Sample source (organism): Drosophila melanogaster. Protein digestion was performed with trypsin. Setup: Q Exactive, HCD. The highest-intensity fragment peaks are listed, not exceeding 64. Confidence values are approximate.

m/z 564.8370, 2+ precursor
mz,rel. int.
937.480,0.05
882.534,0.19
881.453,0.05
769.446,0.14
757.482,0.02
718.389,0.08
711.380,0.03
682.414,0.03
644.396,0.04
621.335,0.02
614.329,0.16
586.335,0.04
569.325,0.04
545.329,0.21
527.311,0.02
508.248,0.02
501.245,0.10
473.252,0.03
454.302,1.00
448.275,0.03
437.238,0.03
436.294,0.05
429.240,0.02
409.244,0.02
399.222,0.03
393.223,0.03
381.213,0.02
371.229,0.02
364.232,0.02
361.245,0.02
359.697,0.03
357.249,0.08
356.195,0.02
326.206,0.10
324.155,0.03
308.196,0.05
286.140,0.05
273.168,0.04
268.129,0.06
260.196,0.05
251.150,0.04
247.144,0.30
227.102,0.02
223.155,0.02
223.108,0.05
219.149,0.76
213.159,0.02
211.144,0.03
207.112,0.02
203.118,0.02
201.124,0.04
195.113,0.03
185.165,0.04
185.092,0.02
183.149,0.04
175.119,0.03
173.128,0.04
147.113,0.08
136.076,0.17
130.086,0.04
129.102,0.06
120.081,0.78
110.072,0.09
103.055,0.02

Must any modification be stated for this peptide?
Nope.

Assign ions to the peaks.
147.11: y1 +K; 260.20: y2 +I; 357.25: y3 +P; 454.30: y4 +P; 569.33: y5 +D; 682.41: y6 +L; 769.45: y7 +S; 882.53: y8 +L; 247.14: b2 +FV; 129.10: y1-H2O; 130.09: y1-NH3; 436.29: y4-H2O; 219.15: a2; 173.13: int(LS-CO); 183.15: int(PI-CO); 185.17: int(VL-CO); 195.11: int(PP); 201.12: int(LS); 211.14: int(PI); 213.16: int(VL); 308.20: int(PPI); 120.08: immonium F

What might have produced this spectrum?
FVLSLDPPIK
Confidence: 99%

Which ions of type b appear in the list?
b2.

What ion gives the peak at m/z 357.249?
The identity of the m/z 357.249 peak is y3: the last 3 residues (PIK), charge 1+.

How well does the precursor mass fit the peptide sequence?
The m/z should be 564.8368 in theory, so the error is +0.4 ppm.